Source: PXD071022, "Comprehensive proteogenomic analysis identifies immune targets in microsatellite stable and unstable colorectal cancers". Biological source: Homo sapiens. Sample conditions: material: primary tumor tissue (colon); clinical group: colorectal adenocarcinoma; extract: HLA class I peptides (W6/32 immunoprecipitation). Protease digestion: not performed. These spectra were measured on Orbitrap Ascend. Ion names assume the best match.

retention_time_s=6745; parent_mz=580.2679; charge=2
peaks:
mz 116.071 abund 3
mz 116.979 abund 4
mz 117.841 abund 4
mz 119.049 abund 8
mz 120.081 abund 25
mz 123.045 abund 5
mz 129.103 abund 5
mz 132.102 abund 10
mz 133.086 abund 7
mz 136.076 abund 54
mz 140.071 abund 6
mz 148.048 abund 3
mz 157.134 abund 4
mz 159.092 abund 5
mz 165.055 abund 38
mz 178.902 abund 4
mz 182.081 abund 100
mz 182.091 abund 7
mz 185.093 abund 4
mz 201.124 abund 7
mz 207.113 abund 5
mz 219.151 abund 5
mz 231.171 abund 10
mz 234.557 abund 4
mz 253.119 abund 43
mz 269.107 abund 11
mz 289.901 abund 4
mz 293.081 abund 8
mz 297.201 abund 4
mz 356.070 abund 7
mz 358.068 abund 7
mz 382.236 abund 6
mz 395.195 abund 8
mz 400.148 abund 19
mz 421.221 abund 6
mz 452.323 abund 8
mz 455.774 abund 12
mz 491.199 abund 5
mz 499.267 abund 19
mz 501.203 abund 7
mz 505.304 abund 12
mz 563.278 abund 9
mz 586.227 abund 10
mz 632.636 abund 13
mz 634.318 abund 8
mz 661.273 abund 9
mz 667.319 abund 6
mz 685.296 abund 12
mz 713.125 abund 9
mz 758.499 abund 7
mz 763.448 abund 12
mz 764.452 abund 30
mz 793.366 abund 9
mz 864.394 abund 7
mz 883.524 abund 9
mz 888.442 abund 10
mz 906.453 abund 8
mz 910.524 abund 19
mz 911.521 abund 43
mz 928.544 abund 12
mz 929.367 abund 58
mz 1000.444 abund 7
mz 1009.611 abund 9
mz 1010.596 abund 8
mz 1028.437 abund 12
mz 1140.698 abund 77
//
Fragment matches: y1 at 132.102, y2 at 231.171, b2 at 269.107, b3 at 400.148, b4 at 586.227, b5 at 685.296, b7 at 929.367, b8 at 1028.437, a8 at 1000.444, immonium W at 159.092
Proposed sequence: MHMWVEDVL
Estimated confidence: 0.99
Mods: none; Formula: C52H78N12O14S2; Theoretical neutral mass: 1158.5202 Da; Mass error: +0.9 ppm; Bond coverage: 6 of 8; From protein: Prenylcysteine oxidase 1 (PCYOX1, Q9UHG3); Location: 152-160; Order not fixed by the main ion series: M1-H2, E6-D7